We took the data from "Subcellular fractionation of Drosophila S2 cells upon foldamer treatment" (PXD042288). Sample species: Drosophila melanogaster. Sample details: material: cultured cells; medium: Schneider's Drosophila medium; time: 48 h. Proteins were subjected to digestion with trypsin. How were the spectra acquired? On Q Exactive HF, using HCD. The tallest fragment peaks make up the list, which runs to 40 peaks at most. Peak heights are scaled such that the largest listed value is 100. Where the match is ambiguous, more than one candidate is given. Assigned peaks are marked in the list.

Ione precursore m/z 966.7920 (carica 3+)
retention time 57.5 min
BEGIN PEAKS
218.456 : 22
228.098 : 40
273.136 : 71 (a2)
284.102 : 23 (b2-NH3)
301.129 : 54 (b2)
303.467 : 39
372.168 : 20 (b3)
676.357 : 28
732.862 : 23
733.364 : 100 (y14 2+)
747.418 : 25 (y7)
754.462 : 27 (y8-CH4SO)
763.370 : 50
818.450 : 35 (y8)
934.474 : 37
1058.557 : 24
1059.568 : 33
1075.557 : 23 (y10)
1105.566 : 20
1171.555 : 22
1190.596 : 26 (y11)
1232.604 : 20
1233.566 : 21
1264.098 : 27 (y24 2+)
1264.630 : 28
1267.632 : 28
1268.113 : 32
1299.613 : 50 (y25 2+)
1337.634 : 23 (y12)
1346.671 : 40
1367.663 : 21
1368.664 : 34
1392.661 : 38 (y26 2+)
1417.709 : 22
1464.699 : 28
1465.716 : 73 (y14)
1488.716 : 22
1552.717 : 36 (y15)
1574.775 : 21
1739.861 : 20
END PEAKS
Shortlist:
- NWADATSNVHHISAGFDQEAAAVLM[Oxidation]AR (0.90)
Mods: oxidation on M25; Mass error: +0.9 ppm; From protein: Protein transport protein SEC23 (Sec23, A0A0B4K5Z8); Protein's organism: Drosophila melanogaster; Precursor neutral mass: 2897.354 Da; Residues the ladder does not order: D4-I12, A14-G15, Q18-E19, A21-R27